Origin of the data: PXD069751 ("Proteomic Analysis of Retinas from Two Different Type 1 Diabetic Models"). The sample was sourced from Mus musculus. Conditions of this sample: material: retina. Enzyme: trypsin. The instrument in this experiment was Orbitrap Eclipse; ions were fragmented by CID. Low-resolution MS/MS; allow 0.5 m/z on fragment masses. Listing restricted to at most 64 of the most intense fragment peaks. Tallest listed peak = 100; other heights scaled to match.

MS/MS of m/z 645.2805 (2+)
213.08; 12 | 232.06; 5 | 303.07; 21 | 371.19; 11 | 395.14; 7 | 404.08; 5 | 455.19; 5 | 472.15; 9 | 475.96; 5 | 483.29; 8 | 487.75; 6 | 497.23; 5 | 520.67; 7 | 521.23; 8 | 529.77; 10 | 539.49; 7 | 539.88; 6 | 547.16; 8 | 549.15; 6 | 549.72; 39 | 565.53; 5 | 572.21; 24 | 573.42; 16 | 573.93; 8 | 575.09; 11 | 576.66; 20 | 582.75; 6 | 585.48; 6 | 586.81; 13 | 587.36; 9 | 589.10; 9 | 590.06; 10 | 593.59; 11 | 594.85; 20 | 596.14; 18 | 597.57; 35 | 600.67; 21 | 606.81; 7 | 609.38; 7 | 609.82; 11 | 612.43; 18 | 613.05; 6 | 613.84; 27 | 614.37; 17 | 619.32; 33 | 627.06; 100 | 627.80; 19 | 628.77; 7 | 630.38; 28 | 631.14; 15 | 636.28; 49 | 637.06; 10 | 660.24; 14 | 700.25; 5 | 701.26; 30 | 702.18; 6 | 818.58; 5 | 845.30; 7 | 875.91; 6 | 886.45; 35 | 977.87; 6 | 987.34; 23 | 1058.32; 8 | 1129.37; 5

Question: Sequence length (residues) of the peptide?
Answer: It contains 13 residues.

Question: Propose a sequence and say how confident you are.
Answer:
1) C[Carbamidomethyl]AATNAAGTTQSH (99%)

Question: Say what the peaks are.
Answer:
y3	371.19
y4	472.15
y6	630.38
y7	701.26
y9	886.45
y10	987.34
y11	1058.32
y11++	529.77
y12	1129.37
y12++	565.53
b2	232.06
b3	303.07
b4	404.08
b6	589.10
b7	660.24
y4-NH3	455.19
b6-NH3	572.21
b8-NH3	700.25
p-H2O++	636.28
y7 M+1	702.18